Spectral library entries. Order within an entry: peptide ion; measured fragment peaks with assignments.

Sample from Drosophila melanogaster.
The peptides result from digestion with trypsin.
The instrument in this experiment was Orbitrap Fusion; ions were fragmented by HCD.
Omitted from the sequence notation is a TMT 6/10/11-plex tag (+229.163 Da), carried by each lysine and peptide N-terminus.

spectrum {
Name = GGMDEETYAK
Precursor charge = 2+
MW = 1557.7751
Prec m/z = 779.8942
mz;Int.;label
136.075;6;imm. Y
176.159;6;
188.159;9;
230.170;100;intact tag
248.180;9;
259.196;6;a1
287.191;14;b1
316.217;6;a2
344.212;14;b2
376.275;46;y1
447.258;14;a3
447.312;32;y2
475.252;13;b3
590.279;87;b4
610.374;25;y3
615.779;8;
691.326;9;a5
711.422;25;y4
713.401;9;
715.407;18;
719.321;25;b5
770.887;9;p-H2O 2+
820.369;16;a6
840.464;13;y5
848.364;38;b6
905.383;7;
921.417;12;a7
931.401;11;b7-H2O
949.411;34;b7
969.507;25;y6
1084.478;13;a8
1094.463;10;b8-H2O
1112.474;23;b8
1183.511;16;b9
1201.521;9;
1272.596;6;y9
1329.616;11;
1383.634;9;
1400.653;10;
1401.651;45;
}
Assignment confidence: 99%

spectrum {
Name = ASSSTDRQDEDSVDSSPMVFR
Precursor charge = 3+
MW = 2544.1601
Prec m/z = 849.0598
mz;Int.;label
175.119;35;y1
229.100;15;int(PM)
230.170;41;intact tag
273.212;10;a1
301.206;16;b1
305.160;13;y2-NH3
322.186;10;y2
328.168;10;int(PMV)
388.238;10;b2
467.742;13;b7 2+
475.270;11;b3
482.293;18;
562.302;14;b4
589.285;43;b9 2+
632.321;11;y5-NH3
649.347;23;y5
653.806;9;b10 2+
663.349;13;b5
711.319;56;b11 2+
736.379;12;y6
754.835;19;b12 2+
778.376;43;b6
795.403;10;
804.369;9;b13 2+
823.411;100;y7
861.883;46;b14 2+
884.400;22;y15 2+
905.398;12;b15 2+
917.451;12;b7-NH3
934.917;8;
938.438;25;y8
939.909;20;b16-H2O 2+
948.914;19;b16 2+
1037.506;12;y9
1062.959;9;b18 2+
1124.537;55;y10
1194.522;28;
1239.565;16;y11
1368.606;19;y12
1582.769;8;
}
Assignment confidence: 99%